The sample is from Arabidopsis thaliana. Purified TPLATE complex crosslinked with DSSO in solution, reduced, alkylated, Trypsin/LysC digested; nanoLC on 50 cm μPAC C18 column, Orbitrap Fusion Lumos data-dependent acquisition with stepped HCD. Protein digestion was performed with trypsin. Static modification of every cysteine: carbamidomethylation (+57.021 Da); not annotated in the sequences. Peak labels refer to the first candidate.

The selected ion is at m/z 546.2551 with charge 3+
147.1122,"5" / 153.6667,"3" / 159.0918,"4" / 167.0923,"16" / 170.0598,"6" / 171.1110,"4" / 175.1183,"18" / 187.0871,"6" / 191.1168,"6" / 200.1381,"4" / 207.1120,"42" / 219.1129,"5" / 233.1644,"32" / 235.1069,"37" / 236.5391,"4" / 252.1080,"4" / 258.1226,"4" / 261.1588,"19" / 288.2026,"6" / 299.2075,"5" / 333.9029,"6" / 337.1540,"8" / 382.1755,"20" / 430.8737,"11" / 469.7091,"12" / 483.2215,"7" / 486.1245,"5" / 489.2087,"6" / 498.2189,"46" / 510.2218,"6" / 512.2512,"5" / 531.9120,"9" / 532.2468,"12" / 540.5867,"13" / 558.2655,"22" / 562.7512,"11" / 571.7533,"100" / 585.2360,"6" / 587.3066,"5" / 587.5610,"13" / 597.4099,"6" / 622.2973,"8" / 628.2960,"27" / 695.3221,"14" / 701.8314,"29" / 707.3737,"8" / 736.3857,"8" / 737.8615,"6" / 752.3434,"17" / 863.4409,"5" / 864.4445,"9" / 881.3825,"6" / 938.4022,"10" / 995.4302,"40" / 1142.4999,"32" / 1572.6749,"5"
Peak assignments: 175.12 y1+ | 191.12 int. AF-CO | 207.11 a2+ | 219.11 int. AF | 233.16 int. FL-CO | 235.11 b2+ | 252.11 int. GHG | 261.16 int. FL | 382.18 b3+ | 469.71 y8++ | 489.21 y9-H2O++ | 498.22 y9++ | 558.27 y4+ | 562.75 y10-H2O++ | 571.75 y10++ | 628.30 y11++ | 695.32 y5+ | 701.83 y12++ | 752.34 y6+ | 881.38 y7+ | 938.40 y8+ | 995.43 y9+ | 1142.50 y10+
Call: YAFLFGGEGHGYYR
Confidence: very strong
Alternatives: none close
Modifications: none
Formula: C79H101N19O20
Calculated monoisotopic mass: 1635.7470 Da
Matched intensity: 71%
Protein: SUPPRESSOR-OF-WHITE-APRICOT/SURP RNA-binding domain containing protein 1 (SWAP1, O49570)
Position in protein: 158-171
Organism: Arabidopsis thaliana
Order not fixed by the main ion series: Y1-A2, G11-Y13